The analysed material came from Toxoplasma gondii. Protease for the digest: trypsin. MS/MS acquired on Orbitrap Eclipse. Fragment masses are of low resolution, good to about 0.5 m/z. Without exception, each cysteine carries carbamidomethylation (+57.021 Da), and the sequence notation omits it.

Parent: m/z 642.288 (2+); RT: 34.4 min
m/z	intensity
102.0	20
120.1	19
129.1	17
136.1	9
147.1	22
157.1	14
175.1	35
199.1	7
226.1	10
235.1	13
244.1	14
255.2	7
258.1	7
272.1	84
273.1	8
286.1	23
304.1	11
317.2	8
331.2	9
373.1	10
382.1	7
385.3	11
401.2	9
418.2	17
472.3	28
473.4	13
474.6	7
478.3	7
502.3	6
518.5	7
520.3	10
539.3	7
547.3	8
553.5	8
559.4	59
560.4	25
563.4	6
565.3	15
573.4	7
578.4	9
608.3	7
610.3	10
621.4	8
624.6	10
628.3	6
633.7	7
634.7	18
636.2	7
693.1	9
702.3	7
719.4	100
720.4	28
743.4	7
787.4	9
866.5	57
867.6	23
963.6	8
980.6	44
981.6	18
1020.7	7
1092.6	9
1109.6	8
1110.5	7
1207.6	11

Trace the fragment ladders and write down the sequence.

Charge 2+ and m/z 642.288 put the neutral mass of the precursor at 1282.561 Da.

y ladder, starting at 19.018 for water plus a proton, read from the C-terminus:
y2 272.1: +253.1 = a gap that could be P + R
y3 385.3: +113.2 = L/I
y4 472.3: +87.0 = S
y5 559.4: +87.1 = S
y6 719.4: +160.0 = C(+57.02)
y7 866.5: +147.1 = F
y8 980.6: +114.1 = N
y9 1109.6: +129.0 = E
How far from the last y ion to MH+? 174.0 = a gap consistent with S + S

b series, reading in from the N-terminus, initial value a proton (1.007):
b(n) 304.1: +303.1 = a gap that could be F + R, or M(+15.99) + R
b(n) 418.2: +114.1 = N
b(n) 565.3: +147.1 = F

Sequence with mass gaps: [gap 174.0]ENFCSSL[gap 253.1]. Each L may be isoleucine.

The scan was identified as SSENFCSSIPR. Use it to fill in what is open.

Gap 174.0 -> SS (174.064)
Gap 253.1 -> PR (253.154)
The whole peptide comes to 1282.561 Da, against 1282.561 measured.

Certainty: secure
Fragment assignments: 120.1 = imm F; 147.1 = a2; 157.1 = b2-H2O; 175.1 = b2 or y1; 255.2 = y2-NH3; 272.1 = y2; 286.1 = b3-H2O; 304.1 = b3; 385.3 = y3; 401.2 = b4-NH3; 418.2 = b4; 472.3 = y4; 547.3 = b5-H2O; 559.4 = y5; 560.4 = y5 isotope; 565.3 = b5; 702.3 = y6-NH3; 719.4 = y6; 720.4 = y6 isotope; 866.5 = y7; 867.6 = y7 isotope; 963.6 = y8-NH3; 980.6 = y8; 981.6 = y8 isotope; 1092.6 = y9-NH3 or b10-NH3; 1109.6 = y9; 1110.5 = y9 isotope